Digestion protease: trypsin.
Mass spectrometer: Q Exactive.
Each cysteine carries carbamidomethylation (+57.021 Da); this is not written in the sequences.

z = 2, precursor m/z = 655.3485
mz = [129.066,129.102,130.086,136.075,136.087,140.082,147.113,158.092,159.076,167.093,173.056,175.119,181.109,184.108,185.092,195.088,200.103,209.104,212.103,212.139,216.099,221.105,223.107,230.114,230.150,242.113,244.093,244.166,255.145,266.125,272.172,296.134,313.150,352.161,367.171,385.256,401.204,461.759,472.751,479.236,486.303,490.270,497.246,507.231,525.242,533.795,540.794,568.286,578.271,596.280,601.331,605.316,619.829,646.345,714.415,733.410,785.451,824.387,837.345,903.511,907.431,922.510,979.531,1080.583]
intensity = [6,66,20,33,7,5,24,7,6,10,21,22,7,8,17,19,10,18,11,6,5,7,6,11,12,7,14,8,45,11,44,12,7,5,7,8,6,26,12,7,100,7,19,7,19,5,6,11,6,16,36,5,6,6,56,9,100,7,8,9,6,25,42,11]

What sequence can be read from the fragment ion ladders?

The precursor, m/z 655.3485 with charge state 2+, has neutral mass 1308.682 Da.

y ions, from the C-terminus, starting at water plus a proton (19.018):
y1 175.119: +156.101 = R
y2 272.172: +97.053 = P
y3 385.256: +113.084 = L/I
y4 486.303: +101.047 = T
y5 601.331: +115.028 = D
y6 714.415: +113.084 = L/I
y7 785.451: +71.036 = A
y8 922.510: +137.059 = H
y9 979.531: +57.021 = G
y10 1080.583: +101.052 = T
The whole peptide (MH+) lies 229.11 above the last y ion, matching a mass that would fit Q + T

b series, N-terminal end first, starting from the mass of a proton (1.007):
b? 129.066: +128.059 = a mass that would fit Q, or A + G
b? 230.114: +101.048 = T
b? 525.242: +295.128 = unidentified residues
b? 596.280: +71.038 = A
b? 824.387: +228.107 = a mass that would fit D + L/I, or E + V, or M + P

So far the sequence reads <128.059>TTGHALDTLPR, with masses in place of the unread parts. L stands for leucine or isoleucine, which have the same mass.

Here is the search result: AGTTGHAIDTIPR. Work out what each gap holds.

Gap 128.059 -> AG (128.059)
Total: 1308.679 Da calculated, 1308.682 Da from the precursor.

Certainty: 99%
Peak annotations:
m/z 486.303: y4
m/z 785.451: y7
m/z 714.415: y6
m/z 255.145: y2-17
m/z 272.172: y2
m/z 979.531: y9
m/z 601.331: y5
m/z 461.759: y8(2+)
m/z 922.510: y8
m/z 175.119: y1
m/z 195.088: int(GH)
m/z 525.242: b6
m/z 497.246: a6
m/z 209.104: int(HA)
m/z 596.280: b7
m/z 296.134: int(TGH)
m/z 230.114: b3
m/z 1080.583: y10
m/z 266.125: int(GHA)
m/z 212.103: b3-18
m/z 568.286: b12(2+)
m/z 167.093: int(GH-28)
m/z 385.256: y3
m/z 181.109: int(HA-28)
m/z 507.231: b6-18
m/z 313.150: b4-18
m/z 490.270: y9(2+)
m/z 367.171: int(TGHA)
m/z 158.092: y1-17
m/z 824.387: b9
m/z 578.271: b7-18
m/z 646.345: precursor-18(2+)
m/z 401.204: int(AIDT)
m/z 619.829: y12(2+)
m/z 540.794: y10(2+)
m/z 907.431: b10-18
m/z 159.076: int(GT)
m/z 129.066: b2